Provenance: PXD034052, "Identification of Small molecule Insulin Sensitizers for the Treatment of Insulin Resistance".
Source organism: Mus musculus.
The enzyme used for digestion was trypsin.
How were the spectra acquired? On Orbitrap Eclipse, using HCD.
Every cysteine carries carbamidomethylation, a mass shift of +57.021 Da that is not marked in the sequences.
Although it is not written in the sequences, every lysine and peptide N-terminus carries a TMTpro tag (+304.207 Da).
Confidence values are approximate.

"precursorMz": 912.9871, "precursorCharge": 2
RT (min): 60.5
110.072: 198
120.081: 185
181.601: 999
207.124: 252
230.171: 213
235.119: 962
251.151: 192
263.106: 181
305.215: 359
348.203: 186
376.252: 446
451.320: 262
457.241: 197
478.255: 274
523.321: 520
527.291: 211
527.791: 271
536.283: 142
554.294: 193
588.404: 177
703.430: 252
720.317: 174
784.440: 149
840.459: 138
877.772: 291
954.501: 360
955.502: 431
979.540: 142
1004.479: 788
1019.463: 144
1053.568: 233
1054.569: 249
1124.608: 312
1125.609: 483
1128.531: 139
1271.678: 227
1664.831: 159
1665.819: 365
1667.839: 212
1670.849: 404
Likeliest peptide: AFPYGNVAFPHLTS
Probability correct: 0.99
Modified residues: only the fixed ones
Formula: C81[13C]7H126N18[15N]2O22
Error: +3.6 ppm
Matched intensity: 36%
Bonds covered: 8 of 13
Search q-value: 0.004
Source protein: Pre-mRNA 3'-end-processing factor FIP1 (Fip1l1, Q9D824)
Precursor neutral mass: 1823.960 Da
Specificity: one end was not made by the enzyme
Stretches of unproven order: P3-G5, H11-S14
Assignments:
523.321 → b2
376.252 → b1
955.502 → b6 iso1
954.501 → b6
305.215 → whole tag
1124.608 → b8
1054.569 → b7 iso1
1053.568 → b7
1271.678 → b9
110.072 → H immonium
457.241 → y4
554.294 → y5
348.203 → int PHL
120.081 → F immonium
536.283 → y5-H2O
840.459 → b5